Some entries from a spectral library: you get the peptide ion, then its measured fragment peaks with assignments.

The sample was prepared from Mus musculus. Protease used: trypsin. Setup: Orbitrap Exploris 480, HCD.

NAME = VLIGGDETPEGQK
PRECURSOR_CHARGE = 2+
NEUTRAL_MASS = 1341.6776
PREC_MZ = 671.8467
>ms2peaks
110.07,2
113.05,5
113.16,2
120.08,2
125.62,2
125.73,1
129.10,9 <y1-H2O>
130.09,2 <y1-NH3>
136.08,3
143.12,1 <int IG-CO>
147.11,5 <y1>
171.08,2
171.11,6 <int IG>
175.12,2
177.10,2
181.10,1
185.16,55 <a2>
199.18,10 <int LI-CO>
201.12,1
202.08,1
213.16,69 <b2>
213.19,2
226.12,1
227.18,4 <int LI>
228.13,2 <int IGG>
230.08,1 <int GGD>
244.17,5
249.15,1
258.11,2
269.12,2
270.18,2
275.17,1 <y2>
281.22,2
284.20,1 <int LIG>
326.24,4 <b3>
332.19,6 <y3>
334.18,3
343.16,3 <int IGGD>
359.12,2 <int GGDE>
361.18,2
383.27,2 <b4>
412.18,3 <int PEGQ>
460.17,1
461.24,1
472.21,1 <y9-NH3++>
497.28,1
507.23,1
540.28,2 <y5-H2O>
554.31,1
556.23,1
556.77,1 <y11-H2O++>
558.29,32 <y5>
565.77,15 <y11++>
571.28,1
573.26,1
599.34,1
622.31,2 <y12++>
628.34,8
639.81,1
640.31,1
644.27,1
653.80,1
654.32,2
659.34,12 <y6>
662.83,2
663.34,4
667.35,2
733.39,2
734.38,2
770.37,2 <y7-H2O>
788.38,10 <y7>
791.40,3
792.41,4
799.35,1
811.41,1
820.42,2
821.42,2
843.93,1
844.42,1
856.37,1
859.42,1
871.35,1
875.45,1
903.41,7 <y8>
939.45,2
942.41,1 <y9-H2O>
960.43,22 <y9>
984.46,3
999.43,4 <y10-H2O>
1000.45,3
1001.43,2
1017.45,100 <y10>
1040.49,1
1054.52,1
1112.53,1 <y11-H2O>
1113.52,2 <y11-H2O isotope>
1130.53,48 <y11>
1215.61,1
1243.61,2 <y12>
1244.63,2
Match confidence: secure

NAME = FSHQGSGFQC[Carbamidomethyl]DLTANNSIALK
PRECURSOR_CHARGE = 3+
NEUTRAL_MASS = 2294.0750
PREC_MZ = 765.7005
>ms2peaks
110.07,25 <H immonium>
120.08,51 <F immonium>
129.10,21 <y1-H2O>
130.09,9 <y1-NH3>
133.04,17 <C(cam) immonium>
136.08,24
147.11,28 <y1>
173.13,11 <int SI-CO>
201.12,7 <int SI>
207.11,10 <a2>
244.46,6
260.20,12 <y2>
266.13,11 <int HQ>
276.07,19 <int C[Carbamidomethyl]D>
283.14,10
284.71,7
288.21,13
323.77,8
331.23,26 <y3>
404.13,7 <int QC[Carbamidomethyl]D>
410.69,19
433.20,11
444.32,11 <y4>
466.27,10 <y9++>
488.72,16 <b9++>
500.23,11 <b4>
531.35,6 <y5>
555.23,7
580.74,10
618.24,7
626.24,31 <b11++>
644.28,11 <b6>
645.39,11 <y6>
668.79,10
683.30,12 <b7-H2O>
684.29,9
701.30,18 <b7>
715.84,7 <y13-NH3++>
759.44,44 <y7>
761.04,15
820.37,10 <a8>
821.36,8
830.49,56 <y8>
838.37,13
848.37,35 <b8>
907.97,10
914.50,8 <y9-NH3>
914.89,11
931.53,100 <y9>
942.48,10
948.42,7
951.45,8
976.43,33 <b9>
994.90,12
1019.50,10
1022.99,17
1044.60,22 <y10>
1047.48,10
1141.60,9
1159.64,26 <y11>
1251.49,25 <b11>
1319.66,17 <y12>
1320.65,14
1364.56,10 <b12>
Match confidence: secure

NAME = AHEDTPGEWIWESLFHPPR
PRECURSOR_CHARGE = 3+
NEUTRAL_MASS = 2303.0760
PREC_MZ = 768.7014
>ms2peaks
110.07,39 <H immonium>
120.08,37 <F immonium>
123.16,7
129.10,9
130.07,16
136.08,24
147.11,8
159.09,88 <W immonium>
175.12,17 <y1>
181.11,13 <a2>
192.08,16
205.37,8
209.10,87 <b2>
216.81,6
251.15,9
253.65,8 <y4++>
272.17,11 <y2>
292.08,7
338.14,17 <b3>
357.18,9
369.23,100 <y3>
371.70,8
427.24,12 <y7++>
453.17,12 <b4>
473.25,16
479.75,12
492.25,7
506.28,22 <y4>
512.20,9 <b9++>
512.71,11
554.22,24 <b5>
565.26,8
584.78,15
585.30,13
619.34,8
620.32,19
650.34,13
653.35,29 <y5>
692.87,12
715.43,7
742.38,15
745.02,10 <y18+++>
757.02,17
757.37,8
757.70,13
763.39,9
766.43,12 <y6>
807.38,33
837.33,38 <b8>
838.35,25
853.47,41 <y7>
861.44,9
875.94,35 <y14++>
876.44,42 <y14++ isotope>
876.96,13
897.43,16
920.47,14
926.97,19
969.46,9
972.43,37
982.51,51 <y8>
983.96,8 <y16++>
984.49,20
1001.47,8
1010.48,28
1017.60,8
1023.42,36 <b9>
1039.51,10 <y17-H2O++>
1048.49,13 <y17++>
1049.00,25 <y17++ isotope>
1058.51,17
1085.52,24
1105.56,19
1136.52,23 <b10>
1168.59,64 <y9>
1169.58,52
1170.60,20
1213.73,13
1281.71,11
1379.20,8
1629.30,8
1727.77,9
2037.76,9
Match confidence: secure